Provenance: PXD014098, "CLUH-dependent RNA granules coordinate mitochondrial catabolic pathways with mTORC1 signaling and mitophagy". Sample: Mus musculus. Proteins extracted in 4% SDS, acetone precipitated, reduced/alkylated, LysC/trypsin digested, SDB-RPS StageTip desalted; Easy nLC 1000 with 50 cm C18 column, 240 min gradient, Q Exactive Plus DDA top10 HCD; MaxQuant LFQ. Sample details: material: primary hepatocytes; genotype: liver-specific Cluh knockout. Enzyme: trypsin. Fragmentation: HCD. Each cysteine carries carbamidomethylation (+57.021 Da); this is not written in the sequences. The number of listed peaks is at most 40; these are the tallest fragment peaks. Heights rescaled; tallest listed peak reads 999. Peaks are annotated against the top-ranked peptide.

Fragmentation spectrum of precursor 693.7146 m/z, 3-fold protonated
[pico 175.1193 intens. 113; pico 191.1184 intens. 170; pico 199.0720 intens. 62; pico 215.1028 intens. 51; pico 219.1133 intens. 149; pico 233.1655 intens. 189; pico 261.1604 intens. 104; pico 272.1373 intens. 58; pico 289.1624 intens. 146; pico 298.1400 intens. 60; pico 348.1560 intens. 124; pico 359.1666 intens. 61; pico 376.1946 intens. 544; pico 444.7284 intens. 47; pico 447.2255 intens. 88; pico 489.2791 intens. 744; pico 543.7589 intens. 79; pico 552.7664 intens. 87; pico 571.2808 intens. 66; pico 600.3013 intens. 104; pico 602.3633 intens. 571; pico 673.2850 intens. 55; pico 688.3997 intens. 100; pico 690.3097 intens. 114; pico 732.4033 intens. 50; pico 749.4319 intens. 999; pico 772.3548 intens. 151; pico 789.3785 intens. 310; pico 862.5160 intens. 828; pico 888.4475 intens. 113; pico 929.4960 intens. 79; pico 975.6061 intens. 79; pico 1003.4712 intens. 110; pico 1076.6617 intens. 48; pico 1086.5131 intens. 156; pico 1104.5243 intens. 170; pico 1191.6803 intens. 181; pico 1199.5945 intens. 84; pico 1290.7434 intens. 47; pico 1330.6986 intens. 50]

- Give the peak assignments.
  175.1193: y1, 289.1624: y2, 376.1946: y3, 489.2791: y4, 602.3633: y5, 749.4319: y6, 862.5160: y7, 975.6061: y8, 1191.6803: y10, 1290.7434: y11, 219.1133: b2, 348.1560: b3, 447.2255: b4, 690.3097: b6, 789.3785: b7, 888.4475: b8, 1003.4712: b9, 1104.5243: b10, 1330.6986: b12, 272.1373: y2-NH3, 359.1666: y3-NH3, 732.4033: y6-NH3, 673.2850: b6-NH3, 772.3548: b7-NH3, 1086.5131: b10-H2O, 1199.5945: b11-H2O, 191.1184: a2, 215.1028: internal-VD, 233.1655: internal-LF-CO, 261.1604: internal-LF

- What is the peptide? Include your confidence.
  1. FAEVENVVDTILFLLSNR [90%]